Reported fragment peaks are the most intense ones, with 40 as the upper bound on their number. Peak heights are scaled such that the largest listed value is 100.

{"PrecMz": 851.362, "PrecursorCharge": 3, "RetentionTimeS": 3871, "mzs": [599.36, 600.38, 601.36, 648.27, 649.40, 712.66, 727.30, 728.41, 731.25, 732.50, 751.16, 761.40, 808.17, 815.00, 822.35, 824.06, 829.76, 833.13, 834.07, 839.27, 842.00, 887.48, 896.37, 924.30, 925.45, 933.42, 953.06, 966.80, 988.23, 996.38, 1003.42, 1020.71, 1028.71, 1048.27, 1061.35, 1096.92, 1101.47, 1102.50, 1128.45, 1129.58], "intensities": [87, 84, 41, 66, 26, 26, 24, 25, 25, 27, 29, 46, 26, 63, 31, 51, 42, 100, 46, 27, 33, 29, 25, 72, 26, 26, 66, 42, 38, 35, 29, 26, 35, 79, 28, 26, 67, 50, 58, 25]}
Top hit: M[+15.9949]RDEPGTYDDDLGM[+15.9949]YLSEAADR [strong, 90%]
Calculated monoisotopic mass: 2551.0479 Da
Bond coverage: 8 of 21
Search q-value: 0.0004
Protein match: Cobaltochelatase subunit CobN (cobN, A0A8T5CIJ4)
Position in protein: 743-764
Species: Haloferax volcanii
Interpreted peaks: y8 (924.30), b16 2+ (953.06), y6 (648.27), b14 2+ (815.00), y10 (1128.45), y7 (761.40), b17 2+ (996.38), y18 2+ (1003.42), b15-H2O 2+ (887.48), b18 2+ (1061.35), b13-H2O 2+ (732.50), b19 2+ (1096.92), b12 2+ (712.66), y8 isotope (925.45), y6 isotope (649.40), y10 isotope (1129.58), b15 2+ (896.37), y13-H2O 2+ (727.30)

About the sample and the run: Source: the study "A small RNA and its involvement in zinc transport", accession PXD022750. The analysed material came from Haloferax volcanii. The study characterises the small RNA s479 of the halophilic archaeon Haloferax volcanii by comparing a s479 deletion strain with the wild type. Triplicate cultures of each strain were split into cytosolic and membrane fractions, and each fraction was analysed by label-free GeLC-MS/MS to find proteins under s479 control. The sample: strain: H66; genotype: wild type; material: cells; extract: cytosolic fraction; medium: Hv-Ca medium with uracil; time: exponential phase (OD650 0.6-0.74). The protease used was trypsin. Acquisition: CID on LTQ Orbitrap Velos. Fragment masses are of low resolution, good to about 0.5 m/z.